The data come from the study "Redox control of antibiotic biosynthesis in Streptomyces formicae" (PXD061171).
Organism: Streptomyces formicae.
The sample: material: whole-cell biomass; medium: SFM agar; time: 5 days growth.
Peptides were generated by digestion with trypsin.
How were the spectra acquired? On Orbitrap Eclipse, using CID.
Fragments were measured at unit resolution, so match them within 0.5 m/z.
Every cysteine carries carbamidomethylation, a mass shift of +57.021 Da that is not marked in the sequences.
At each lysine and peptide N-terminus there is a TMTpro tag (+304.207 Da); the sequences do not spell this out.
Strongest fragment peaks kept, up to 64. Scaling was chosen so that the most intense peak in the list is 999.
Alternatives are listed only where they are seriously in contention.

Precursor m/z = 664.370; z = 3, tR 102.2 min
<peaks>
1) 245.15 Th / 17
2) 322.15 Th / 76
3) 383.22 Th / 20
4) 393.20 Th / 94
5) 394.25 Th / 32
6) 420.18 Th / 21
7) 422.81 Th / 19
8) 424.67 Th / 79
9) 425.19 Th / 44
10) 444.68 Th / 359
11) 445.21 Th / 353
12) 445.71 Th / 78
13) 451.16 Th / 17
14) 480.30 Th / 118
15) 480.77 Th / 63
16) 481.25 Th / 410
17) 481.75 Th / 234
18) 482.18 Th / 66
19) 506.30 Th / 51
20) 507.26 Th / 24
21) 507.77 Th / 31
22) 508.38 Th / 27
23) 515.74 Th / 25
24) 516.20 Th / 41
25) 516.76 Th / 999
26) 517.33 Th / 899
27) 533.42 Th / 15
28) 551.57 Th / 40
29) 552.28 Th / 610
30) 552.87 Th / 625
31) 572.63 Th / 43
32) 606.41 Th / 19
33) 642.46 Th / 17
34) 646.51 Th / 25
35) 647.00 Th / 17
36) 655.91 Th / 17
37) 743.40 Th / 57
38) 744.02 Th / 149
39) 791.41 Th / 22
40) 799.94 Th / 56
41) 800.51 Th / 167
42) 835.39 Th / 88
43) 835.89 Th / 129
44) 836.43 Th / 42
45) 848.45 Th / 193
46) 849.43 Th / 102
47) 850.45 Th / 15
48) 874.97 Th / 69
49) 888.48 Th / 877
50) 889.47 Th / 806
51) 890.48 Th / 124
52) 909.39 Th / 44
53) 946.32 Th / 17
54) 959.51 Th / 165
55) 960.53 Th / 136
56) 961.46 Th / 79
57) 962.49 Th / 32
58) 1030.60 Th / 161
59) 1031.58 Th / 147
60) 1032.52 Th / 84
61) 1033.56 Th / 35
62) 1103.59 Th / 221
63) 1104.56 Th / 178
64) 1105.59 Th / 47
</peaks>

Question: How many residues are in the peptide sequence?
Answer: Its length is 15 residues.

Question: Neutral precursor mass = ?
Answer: The value is 1990.088 Da, the product of (m/z − 1.00728) and 3.

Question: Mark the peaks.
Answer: 322.15 [y2], 393.20 [y3], 506.30 [y4], 791.41 [y7], 888.48 [y8], 444.68 [y8²⁺], 959.51 [y9], 480.30 [y9²⁺], 1030.60 [y10], 515.74 [y10²⁺], 420.18 [b1], 848.45 [b4], 481.25 [b5²⁺], 516.76 [b6²⁺], 1103.59 [b7], 552.28 [b7²⁺], 743.40 [b11²⁺], 799.94 [b12²⁺], 835.89 [b13²⁺], 394.25 [y3 M+1], 849.43 [b4 M+1], 1104.56 [b7 M+1]

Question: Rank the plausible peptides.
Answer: DIEWLAAPEGVLAFR [99%]

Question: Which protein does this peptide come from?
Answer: Alpha-glucosidase (KY5_2226, A0A291Q728), residues 479 to 493.

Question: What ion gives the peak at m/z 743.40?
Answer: The peak at m/z 743.40 is b11²⁺: the first 11 residues (DIEWLAAPEGV), charge 2+.

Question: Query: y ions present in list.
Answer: y2, y3, y4, y7, y8, y9 and y10.

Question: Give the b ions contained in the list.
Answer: b1, b4, b5, b6, b7, b11, b12 and b13.